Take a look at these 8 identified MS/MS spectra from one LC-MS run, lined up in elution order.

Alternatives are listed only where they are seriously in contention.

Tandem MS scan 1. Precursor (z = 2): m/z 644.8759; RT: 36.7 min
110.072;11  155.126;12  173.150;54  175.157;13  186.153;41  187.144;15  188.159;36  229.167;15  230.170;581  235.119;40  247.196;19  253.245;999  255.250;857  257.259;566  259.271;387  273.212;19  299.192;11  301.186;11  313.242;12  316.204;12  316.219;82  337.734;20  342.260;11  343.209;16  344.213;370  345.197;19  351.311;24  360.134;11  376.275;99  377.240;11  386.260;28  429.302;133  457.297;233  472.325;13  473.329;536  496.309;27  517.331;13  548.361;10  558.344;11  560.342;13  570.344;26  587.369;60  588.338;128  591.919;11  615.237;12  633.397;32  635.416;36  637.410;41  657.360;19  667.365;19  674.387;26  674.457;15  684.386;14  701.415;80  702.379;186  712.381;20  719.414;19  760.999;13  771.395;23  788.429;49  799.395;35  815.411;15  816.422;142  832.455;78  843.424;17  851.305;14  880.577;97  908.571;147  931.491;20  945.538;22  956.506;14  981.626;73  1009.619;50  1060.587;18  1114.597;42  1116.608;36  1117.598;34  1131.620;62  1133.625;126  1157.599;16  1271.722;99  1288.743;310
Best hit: [TMT6plex]-NLMNNPK[TMT6plex] (firm)
Modifications: a TMT 6/10/11-plex tag on the N-terminus and a TMT 6/10/11-plex tag on K7 | Error: -0.2 ppm | Explained intensity: 42% | Bond coverage: 6 of 6 | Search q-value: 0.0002 | Precursor neutral mass: 1287.737 Da
Peak identities: 230.170 tag ion; 316.219 a1+; 344.213 b1+; 360.134 internal-MNN; 376.275 y1+; 429.302 a2+; 457.297 b2+; 473.329 y2+; 560.342 a3+; 570.344 y3-NH3+; 587.369 y3+; 588.338 b3+; 674.387 a4+; 684.386 y4-NH3+; 701.415 y4+; 702.379 b4+; 788.429 a5+; 799.395 b5-NH3+; 816.422 b5+; 832.455 y5+; 945.538 y6+; 1288.743 prec+

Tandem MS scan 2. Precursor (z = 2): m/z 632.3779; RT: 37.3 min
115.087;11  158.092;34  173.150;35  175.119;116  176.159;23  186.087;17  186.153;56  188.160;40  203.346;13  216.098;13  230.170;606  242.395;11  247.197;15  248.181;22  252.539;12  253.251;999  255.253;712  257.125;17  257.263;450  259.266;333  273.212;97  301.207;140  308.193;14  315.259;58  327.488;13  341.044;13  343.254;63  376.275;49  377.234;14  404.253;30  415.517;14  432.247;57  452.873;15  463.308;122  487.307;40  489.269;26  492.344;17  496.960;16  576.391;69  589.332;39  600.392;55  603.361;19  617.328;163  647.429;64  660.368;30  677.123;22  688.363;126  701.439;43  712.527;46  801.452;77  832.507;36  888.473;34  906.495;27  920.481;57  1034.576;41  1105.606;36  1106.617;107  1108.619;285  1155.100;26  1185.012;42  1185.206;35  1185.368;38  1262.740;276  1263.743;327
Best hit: [TMT6plex]-AMGQAISK[TMT6plex] (firm)
Modifications: a TMT 6/10/11-plex tag on the N-terminus and a TMT 6/10/11-plex tag on K8 | Error: -0.8 ppm | Explained intensity: 32% | Bond coverage: 7 of 7 | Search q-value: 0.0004 | Precursor neutral mass: 1262.741 Da
Peak identities: 230.170 tag ion; 273.212 a1+; 301.207 b1+; 376.275 y1+; 404.253 a2+; 432.247 b2+; 463.308 y2+; 489.269 b3+; 576.391 y3+; 589.332 a4+; 617.328 b4+; 647.429 y4+; 660.368 a5+; 688.363 b5+; 801.452 b6+; 832.507 y6+; 888.473 b7+; 1263.743 prec+

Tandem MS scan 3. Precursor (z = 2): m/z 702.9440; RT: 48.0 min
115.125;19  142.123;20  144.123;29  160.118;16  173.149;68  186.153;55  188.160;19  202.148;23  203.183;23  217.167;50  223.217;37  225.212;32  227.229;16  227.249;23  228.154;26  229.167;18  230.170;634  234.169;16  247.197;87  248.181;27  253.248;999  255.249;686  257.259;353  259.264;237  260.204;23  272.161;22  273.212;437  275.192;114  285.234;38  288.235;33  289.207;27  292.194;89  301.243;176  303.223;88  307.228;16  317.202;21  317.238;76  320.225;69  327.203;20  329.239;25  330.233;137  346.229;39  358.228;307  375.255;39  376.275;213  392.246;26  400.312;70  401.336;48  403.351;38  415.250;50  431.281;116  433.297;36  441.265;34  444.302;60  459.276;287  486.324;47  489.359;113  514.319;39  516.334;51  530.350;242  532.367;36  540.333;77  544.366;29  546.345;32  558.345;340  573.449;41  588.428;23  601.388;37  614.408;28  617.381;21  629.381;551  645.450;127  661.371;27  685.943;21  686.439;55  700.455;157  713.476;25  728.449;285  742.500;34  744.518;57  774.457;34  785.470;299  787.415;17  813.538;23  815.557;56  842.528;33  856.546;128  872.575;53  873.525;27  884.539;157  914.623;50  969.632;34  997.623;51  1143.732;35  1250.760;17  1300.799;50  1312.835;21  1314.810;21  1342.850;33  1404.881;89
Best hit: [TMT6plex]-VGSSTLVVGK[TMT6plex] (good)
Modifications: a TMT 6/10/11-plex tag on the N-terminus and a TMT 6/10/11-plex tag on K10 | Error: -1.4 ppm | Explained intensity: 14% | Bond coverage: 6 of 9 | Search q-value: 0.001 | Precursor neutral mass: 1403.873 Da
Peak identities: 230.170 tag ion; 301.243 a1+; 329.239 b1+; 376.275 y1+; 433.297 y2+; 532.367 y3+; 614.408 y4-NH3+; 661.371 b5+; 744.518 y5+; 774.457 b6+; 873.525 b7+; 1404.881 prec+

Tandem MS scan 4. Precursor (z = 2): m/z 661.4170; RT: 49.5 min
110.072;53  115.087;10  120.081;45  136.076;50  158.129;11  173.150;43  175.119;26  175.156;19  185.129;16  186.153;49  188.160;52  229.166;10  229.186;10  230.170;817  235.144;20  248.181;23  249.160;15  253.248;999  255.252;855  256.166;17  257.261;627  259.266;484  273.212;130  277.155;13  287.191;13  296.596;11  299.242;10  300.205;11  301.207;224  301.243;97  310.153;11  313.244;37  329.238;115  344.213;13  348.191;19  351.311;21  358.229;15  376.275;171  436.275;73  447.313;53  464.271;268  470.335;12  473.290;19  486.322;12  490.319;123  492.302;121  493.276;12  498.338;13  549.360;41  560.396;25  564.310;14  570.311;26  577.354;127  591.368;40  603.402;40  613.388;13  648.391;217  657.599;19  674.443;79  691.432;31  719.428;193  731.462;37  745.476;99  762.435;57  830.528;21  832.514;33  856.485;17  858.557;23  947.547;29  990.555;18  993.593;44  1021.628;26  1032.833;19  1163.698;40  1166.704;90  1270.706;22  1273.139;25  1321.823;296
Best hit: [TMT6plex]-AYIAAINK[TMT6plex] (firm)
Modifications: a TMT 6/10/11-plex tag on the N-terminus and a TMT 6/10/11-plex tag on K8 | Error: +1.8 ppm | Explained intensity: 41% | Bond coverage: 7 of 7 | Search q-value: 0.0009 | Precursor neutral mass: 1320.819 Da
Peak identities: 136.076 imm(Y); 230.170 tag ion; 256.166 internal-IAA; 273.212 a1+; 301.207 b1+; 348.191 internal-YIA; 376.275 y1+; 436.275 a2+; 464.271 b2+; 473.290 y2-NH3+; 490.319 y2+; 549.360 a3+; 577.354 b3+; 603.402 y3+; 648.391 b4+; 674.443 y4+; 691.432 a5+; 719.428 b5+; 745.476 y5+; 832.514 b6+; 858.557 y6+; 1021.628 y7+; 1321.823 prec+

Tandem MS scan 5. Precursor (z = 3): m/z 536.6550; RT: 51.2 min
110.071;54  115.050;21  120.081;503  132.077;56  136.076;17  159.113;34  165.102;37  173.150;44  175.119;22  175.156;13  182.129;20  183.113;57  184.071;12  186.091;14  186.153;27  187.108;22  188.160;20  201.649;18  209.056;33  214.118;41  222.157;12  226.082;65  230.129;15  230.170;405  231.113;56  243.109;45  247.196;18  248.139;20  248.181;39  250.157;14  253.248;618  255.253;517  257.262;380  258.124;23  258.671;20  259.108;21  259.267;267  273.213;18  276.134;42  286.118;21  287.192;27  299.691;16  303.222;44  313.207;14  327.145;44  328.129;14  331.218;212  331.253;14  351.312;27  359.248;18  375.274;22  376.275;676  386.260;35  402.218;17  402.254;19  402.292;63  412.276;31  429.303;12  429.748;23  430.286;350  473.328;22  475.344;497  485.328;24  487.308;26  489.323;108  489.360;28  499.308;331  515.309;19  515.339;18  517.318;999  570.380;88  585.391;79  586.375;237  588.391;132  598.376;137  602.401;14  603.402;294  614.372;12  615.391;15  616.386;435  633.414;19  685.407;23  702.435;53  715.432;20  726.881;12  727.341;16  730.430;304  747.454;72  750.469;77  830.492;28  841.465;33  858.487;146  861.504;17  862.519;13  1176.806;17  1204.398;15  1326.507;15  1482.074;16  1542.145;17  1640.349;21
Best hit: [TMT6plex]-TVSVNQFQVK[TMT6plex] (firm)
Modifications: a TMT 6/10/11-plex tag on the N-terminus and a TMT 6/10/11-plex tag on K10 | Error: -1.0 ppm | Explained intensity: 65% | Bond coverage: 9 of 9 | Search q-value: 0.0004 | Precursor neutral mass: 1606.943 Da
Peak identities: 120.081 imm(F); 159.113 internal-VS-CO; 187.108 internal-VS; 214.118 internal-VN; 230.170 tag ion; 243.109 internal-NQ; 248.139 internal-QF-CO; 276.134 internal-QF; 303.222 a1+; 331.218 b1+; 359.248 y1-NH3+; 376.275 y1+; 402.292 a2+; 412.276 b2-H2O+; 430.286 b2+; 475.344 y2+; 489.323 a3+; 499.308 b3-H2O+; 517.318 b3+; 585.391 y3-H2O+; 586.375 y3-NH3+; 588.391 a4+; 598.376 b4-H2O+; 603.402 y3+; 616.386 b4+; 702.435 a5+; 730.430 b5+; 750.469 y4+; 830.492 a6+; 841.465 b6-NH3+; 858.487 b6+; 861.504 y5-NH3+

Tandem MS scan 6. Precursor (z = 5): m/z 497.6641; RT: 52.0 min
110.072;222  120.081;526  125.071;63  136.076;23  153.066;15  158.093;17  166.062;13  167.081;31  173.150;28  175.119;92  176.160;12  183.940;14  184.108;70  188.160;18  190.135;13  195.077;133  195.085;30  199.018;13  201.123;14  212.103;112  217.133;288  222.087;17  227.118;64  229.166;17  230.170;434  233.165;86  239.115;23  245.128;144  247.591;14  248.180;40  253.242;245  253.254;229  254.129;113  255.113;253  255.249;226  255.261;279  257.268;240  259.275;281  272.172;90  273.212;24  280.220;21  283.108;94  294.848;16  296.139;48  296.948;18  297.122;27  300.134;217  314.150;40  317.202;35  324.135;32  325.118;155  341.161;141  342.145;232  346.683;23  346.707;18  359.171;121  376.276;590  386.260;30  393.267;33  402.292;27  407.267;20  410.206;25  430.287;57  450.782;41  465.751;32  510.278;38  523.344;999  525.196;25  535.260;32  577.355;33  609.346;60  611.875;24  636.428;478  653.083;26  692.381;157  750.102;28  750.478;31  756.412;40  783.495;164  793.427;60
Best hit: [TMT6plex]-SIFDTHLGSTNQTPFVTHPR (firm)
Modifications: a TMT 6/10/11-plex tag on the N-terminus | Error: +3.3 ppm | Explained intensity: 22% | Bond coverage: 11 of 19 | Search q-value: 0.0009 | Precursor neutral mass: 2483.284 Da
Peak identities: 110.072 imm(H); 120.081 imm(F); 158.093 y1-NH3+; 175.119 y1+; 230.170 tag ion; 272.172 y2+; 317.202 b1+; 402.292 a2+; 430.287 b2+; 465.751 b6++; 510.278 y4+; 577.355 b3+; 609.346 y5+; 692.381 b4+; 756.412 y6+; 793.427 b5+

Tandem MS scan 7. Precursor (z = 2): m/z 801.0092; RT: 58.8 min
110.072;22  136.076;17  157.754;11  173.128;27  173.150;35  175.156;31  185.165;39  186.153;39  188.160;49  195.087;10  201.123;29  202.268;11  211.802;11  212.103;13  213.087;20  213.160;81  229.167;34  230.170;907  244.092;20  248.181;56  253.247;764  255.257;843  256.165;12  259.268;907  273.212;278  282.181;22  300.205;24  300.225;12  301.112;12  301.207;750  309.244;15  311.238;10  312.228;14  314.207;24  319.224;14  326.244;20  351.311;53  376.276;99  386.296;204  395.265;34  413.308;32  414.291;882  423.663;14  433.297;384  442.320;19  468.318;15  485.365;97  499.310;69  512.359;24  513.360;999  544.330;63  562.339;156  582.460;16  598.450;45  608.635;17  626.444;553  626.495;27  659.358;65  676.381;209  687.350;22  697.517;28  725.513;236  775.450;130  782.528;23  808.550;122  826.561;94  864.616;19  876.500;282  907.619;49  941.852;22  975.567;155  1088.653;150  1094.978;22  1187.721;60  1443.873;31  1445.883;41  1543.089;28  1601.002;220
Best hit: [TMT6plex]-AIVIVTVNEGK[TMT6plex] (firm)
Modifications: a TMT 6/10/11-plex tag on the N-terminus and a TMT 6/10/11-plex tag on K11 | Error: +4.6 ppm | Explained intensity: 68% | Bond coverage: 10 of 10 | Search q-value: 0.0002 | Precursor neutral mass: 1600.004 Da
Peak identities: 173.128 internal-VT-CO; 185.165 internal-IV-CO; 201.123 internal-VT; 213.160 internal-IV; 230.170 tag ion; 244.092 internal-NE; 273.212 a1+; 301.112 internal-NEG; 301.207 b1+; 312.228 internal-VIV; 314.207 internal-IVT; 326.244 internal-IVI; 376.276 y1+; 386.296 a2+; 414.291 b2+; 433.297 y2+; 485.365 a3+; 513.360 b3+; 544.330 y3-H2O+; 562.339 y3+; 598.450 a4+; 626.444 b4+; 659.358 y4-NH3+; 676.381 y4+; 697.517 a5+; 725.513 b5+; 775.450 y5+; 808.550 b6-H2O+; 826.561 b6+; 876.500 y6+; 907.619 b7-H2O+; 975.567 y7+; 1088.653 y8+; 1187.721 y9+; 1601.002 prec+

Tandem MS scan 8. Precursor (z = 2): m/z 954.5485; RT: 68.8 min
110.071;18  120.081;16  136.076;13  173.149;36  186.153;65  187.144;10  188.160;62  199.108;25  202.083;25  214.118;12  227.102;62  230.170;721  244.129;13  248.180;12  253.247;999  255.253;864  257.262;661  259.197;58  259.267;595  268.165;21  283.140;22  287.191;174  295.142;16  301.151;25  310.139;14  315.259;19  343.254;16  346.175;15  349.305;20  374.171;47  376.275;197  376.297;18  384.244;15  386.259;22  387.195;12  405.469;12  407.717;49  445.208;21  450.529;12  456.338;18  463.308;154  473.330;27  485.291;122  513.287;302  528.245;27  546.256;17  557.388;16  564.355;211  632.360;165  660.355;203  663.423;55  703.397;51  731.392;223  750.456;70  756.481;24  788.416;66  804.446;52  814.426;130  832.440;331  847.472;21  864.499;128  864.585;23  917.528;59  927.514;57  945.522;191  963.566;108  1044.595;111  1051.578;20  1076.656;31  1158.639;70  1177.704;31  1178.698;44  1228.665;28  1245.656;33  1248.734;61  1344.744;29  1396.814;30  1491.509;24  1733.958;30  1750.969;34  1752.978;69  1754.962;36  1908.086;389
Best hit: [TMT6plex]-GPEFATIVNSVTSK[TMT6plex] (firm)
Modifications: a TMT 6/10/11-plex tag on the N-terminus and a TMT 6/10/11-plex tag on K14 | Error: +2.9 ppm | Explained intensity: 53% | Bond coverage: 13 of 13 | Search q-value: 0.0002 | Precursor neutral mass: 1907.082 Da
Peak identities: 120.081 imm(F); 230.170 tag ion; 259.197 a1+; 283.140 internal-VNS-H2O; 287.191 b1+; 301.151 internal-VNS; 374.171 internal-PEF; 376.275 y1+; 384.244 b2+; 445.208 internal-PEFA; 463.308 y2+; 485.291 a3+; 513.287 b3+; 546.256 internal-PEFAT; 564.355 y3+; 632.360 a4+; 660.355 b4+; 663.423 y4+; 703.397 a5+; 731.392 b5+; 750.456 y5+; 804.446 a6+; 814.426 b6-H2O+; 832.440 b6+; 847.472 y6-NH3+; 864.499 y6+; 917.528 a7+; 927.514 b7-H2O+; 945.522 b7+; 963.566 y7+; 1044.595 b8+; 1076.656 y8+; 1158.639 b9+; 1177.704 y9+; 1178.698 y9+ iso1; 1245.656 b10+; 1248.734 y10+; 1344.744 b11+; 1908.086 prec+

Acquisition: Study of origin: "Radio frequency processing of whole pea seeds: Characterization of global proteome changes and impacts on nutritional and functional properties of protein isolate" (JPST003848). Sample origin: Lathyrus oleraceus subsp. oleraceus. Experimental condition: material: seed protein isolate. The digest was prepared with trypsin. Note that the instrument was Q Exactive.